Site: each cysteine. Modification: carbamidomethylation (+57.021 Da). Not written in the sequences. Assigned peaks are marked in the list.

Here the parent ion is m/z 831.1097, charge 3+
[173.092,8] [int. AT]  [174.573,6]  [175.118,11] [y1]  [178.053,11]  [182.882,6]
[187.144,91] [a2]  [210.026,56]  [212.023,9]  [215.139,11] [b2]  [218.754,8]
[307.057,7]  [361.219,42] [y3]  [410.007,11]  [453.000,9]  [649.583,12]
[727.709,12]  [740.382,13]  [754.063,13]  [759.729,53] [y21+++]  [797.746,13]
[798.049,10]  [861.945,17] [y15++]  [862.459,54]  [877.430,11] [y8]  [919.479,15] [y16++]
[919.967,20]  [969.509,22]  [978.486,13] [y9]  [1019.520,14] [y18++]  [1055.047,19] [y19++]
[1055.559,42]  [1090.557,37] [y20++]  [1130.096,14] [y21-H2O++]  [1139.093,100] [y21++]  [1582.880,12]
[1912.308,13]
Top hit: TLPAATVDKAREIFTSSNIDVSR (90%)
PTMs: none
Molecular formula: C107H179N31O37
Calculated mass: 2490.3078 Da
Mass error: -0.2 ppm
Matched intensity: 56%
Bond coverage: 10 of 22
Protein's organism: Salmo salar
Residues whose order the peaks leave open: T1-L2, T6-V7, K9-F14, S16-D20, V21-S22

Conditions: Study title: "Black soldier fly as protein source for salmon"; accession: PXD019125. This one is from Salmo salar. Proteins were digested with trypsin. Fragmentation was carried out by HCD, with Q Exactive as the instrument.